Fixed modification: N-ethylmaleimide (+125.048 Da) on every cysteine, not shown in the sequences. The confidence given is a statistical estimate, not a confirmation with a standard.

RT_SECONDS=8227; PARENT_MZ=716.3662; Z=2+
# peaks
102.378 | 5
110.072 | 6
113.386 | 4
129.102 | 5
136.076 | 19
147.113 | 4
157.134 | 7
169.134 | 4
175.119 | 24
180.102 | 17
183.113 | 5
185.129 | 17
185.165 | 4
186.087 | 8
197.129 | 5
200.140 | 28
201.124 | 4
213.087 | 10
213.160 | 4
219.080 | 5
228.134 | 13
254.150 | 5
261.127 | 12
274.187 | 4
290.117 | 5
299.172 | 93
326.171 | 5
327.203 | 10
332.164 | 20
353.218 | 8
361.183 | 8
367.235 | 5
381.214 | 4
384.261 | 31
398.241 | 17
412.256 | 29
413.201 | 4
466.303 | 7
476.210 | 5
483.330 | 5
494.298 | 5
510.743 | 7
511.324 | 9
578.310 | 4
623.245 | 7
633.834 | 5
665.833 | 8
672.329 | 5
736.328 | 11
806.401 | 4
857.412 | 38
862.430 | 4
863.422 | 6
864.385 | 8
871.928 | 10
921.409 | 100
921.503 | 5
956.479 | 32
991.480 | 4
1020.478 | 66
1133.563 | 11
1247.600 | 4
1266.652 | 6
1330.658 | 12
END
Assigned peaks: a2+ = 157.134, y1+ = 175.119, b2+ = 185.129, internal IV-CO = 185.165, internal AN = 186.087, internal NI-CO = 200.140, internal IV = 213.160, internal NI = 228.134, b3+ = 299.172, internal NIV = 327.203, y3+ = 361.183, a4+ = 384.261, internal ANIV = 398.241, b4+ = 412.256, y4+ = 476.210, a5+ = 483.330, b5-NH3+ = 494.298, y9++ = 510.743, b5+ = 511.324, y5+ = 623.245, y6-CH4SO+ = 672.329, y6+ = 736.328, y8-CH4SO+ = 857.412, y7+ = 864.385, y8+ = 921.409, y9-CH4SO+ = 956.479, y9+ = 1020.478, y10+ = 1133.563, y11+ = 1247.600
Interpretation: IANIVGQLM(+15.99)DADR, probability 0.99
Elemental formula: C59H102N18O21S; Precursor error: -0.6 ppm; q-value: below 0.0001; Protein: Karst, isoform E (kst, A8JNJ6); Position in protein: 315-327; Measured neutral mass: 1430.718 Da; Order not fixed by the main ion series: I1-A2, A11-D12
Further peaks fit a co-eluting peptide: LM(+15.99)AAPDLSPELQM(+15.99)QYHIR/3 at m/z 715.69, with b2+ = 261.127, b3+ = 332.164, y6+ = 863.422, y7+ = 991.480, y10+ = 1330.658

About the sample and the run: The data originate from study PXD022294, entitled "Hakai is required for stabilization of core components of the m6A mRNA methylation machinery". Taxonomy: Drosophila melanogaster. Experimental condition: strain: S2R+; material: cells; genotype: control knockdown (lacZ dsRNA). Digestion was done with trypsin. The instrument was Q Exactive Plus, and the fragmentation method was HCD.